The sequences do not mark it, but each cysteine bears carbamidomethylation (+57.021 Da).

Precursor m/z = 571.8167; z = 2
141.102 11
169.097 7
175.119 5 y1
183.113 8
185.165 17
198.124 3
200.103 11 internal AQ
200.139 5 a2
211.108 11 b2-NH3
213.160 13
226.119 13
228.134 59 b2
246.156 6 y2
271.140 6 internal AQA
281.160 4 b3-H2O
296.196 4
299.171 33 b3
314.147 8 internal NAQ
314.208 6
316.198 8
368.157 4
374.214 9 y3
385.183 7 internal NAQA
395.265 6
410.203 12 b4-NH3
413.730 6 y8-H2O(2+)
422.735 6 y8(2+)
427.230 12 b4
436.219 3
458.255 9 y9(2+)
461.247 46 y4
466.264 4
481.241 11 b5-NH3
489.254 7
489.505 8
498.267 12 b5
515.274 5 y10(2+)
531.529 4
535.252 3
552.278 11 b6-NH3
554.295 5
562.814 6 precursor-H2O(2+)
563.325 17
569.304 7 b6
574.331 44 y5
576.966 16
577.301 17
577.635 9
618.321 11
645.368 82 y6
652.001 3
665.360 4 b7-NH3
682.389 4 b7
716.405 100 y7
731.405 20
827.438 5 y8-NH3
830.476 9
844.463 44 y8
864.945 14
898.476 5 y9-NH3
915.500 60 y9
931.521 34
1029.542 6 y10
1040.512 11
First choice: LNAQAALSQAR
Estimated confidence: 99%
Molecular formula: C47H83N17O16 | Calculated mass: 1141.6204 Da | Share of listed intensity explained: 69% | Cleavages seen: 10 of 10 | Organism: Homo sapiens | Observed mass: 1141.619 Da | Residues whose order the peaks leave open: none

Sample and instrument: The sample was obtained from Homo sapiens. Fragmentation technique: HCD.